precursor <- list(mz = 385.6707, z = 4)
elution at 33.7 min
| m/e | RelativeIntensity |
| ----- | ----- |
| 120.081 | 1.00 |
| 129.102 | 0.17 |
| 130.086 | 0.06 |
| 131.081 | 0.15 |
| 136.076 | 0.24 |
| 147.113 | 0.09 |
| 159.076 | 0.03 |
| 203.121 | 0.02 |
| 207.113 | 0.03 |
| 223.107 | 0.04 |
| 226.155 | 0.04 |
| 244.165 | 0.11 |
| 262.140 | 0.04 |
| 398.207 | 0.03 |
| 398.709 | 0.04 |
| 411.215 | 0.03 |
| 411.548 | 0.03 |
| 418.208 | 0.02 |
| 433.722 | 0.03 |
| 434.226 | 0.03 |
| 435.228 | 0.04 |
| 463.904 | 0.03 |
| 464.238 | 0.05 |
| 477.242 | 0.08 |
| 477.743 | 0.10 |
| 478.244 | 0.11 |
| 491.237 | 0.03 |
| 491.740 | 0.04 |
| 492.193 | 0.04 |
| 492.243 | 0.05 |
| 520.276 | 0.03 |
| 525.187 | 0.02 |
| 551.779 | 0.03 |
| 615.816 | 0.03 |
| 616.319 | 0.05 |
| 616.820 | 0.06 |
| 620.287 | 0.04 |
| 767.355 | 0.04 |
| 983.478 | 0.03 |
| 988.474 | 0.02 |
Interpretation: (+57.02)-C(+57.02)HSTMVFKDDDK
Match probability: 65%
Alternatives: C(+57.02)H(+57.02)STMVFKDDDK - 10%; none of these - 25%
Localization is not certain.
Neutral mass: 1538.654 Da
Interpreted peaks for the first candidate:
- imm. F, 120.081
- y(1)-H2O, 129.102
- y(1)-NH3, 130.086
- y(1), 147.113
- y(2), 262.140
- y(7) 2+, 433.722
- y(4), 492.193
- b(4)-H2O, 525.187
- y(5), 620.287
- y(6), 767.355

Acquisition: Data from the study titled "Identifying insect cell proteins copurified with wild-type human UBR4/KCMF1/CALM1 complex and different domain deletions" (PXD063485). Sample source (organism): Trichoplusia ni. Recorded for this sample: strain: High Five cells; material: purified recombinant human UBR4/KCMF1/CALM1 complex with copurified insect proteins; extract: HisTrap affinity and size-exclusion purification. The digest was prepared with trypsin. Spectra were acquired by HCD fragmentation; the instrument was Orbitrap Exploris 480.